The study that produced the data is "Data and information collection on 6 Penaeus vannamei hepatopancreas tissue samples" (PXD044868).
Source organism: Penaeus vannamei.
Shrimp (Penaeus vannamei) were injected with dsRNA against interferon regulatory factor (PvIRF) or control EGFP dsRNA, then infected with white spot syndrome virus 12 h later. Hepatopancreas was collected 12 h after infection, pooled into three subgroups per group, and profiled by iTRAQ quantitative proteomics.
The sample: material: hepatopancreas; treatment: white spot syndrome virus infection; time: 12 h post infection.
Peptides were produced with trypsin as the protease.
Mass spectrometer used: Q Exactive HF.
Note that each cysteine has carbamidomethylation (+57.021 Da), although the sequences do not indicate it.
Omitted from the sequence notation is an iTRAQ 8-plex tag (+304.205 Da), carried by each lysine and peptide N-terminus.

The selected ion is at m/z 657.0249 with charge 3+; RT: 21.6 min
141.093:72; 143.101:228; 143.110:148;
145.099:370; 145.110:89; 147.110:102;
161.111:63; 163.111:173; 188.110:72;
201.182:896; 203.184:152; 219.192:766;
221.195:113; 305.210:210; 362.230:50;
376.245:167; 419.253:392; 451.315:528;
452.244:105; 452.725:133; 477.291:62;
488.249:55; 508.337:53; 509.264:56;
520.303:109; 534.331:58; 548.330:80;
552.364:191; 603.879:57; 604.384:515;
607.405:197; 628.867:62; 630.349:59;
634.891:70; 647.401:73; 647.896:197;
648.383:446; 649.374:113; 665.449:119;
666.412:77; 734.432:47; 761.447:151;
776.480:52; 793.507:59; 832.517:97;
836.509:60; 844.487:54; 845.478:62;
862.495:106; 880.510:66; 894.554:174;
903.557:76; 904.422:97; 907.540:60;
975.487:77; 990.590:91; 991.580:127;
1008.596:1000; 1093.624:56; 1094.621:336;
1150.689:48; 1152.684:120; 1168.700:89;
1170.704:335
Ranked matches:
1. M(ox)GPPSGGAASTQGVK: 90%
PTMs: oxidation on M1 | Chemical formula: C69[13C]14H141N23[15N]2O27S | Theoretical neutral mass: 1968.0560 Da | Precursor error: -1.6 ppm | Share of listed intensity explained: 11% | Backbone bonds with an ion: 6 of 14 | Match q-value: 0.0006 | Order not shown by the fragments: P3-A8, A9-S10, T11-Q12, G13-V14
Fragment annotation: 305.210: tag ion | 451.315: y1+ | 452.244: b1+ | 509.264: b2+ | 607.405: y3+ | 836.509: y5+ | 975.487: b8+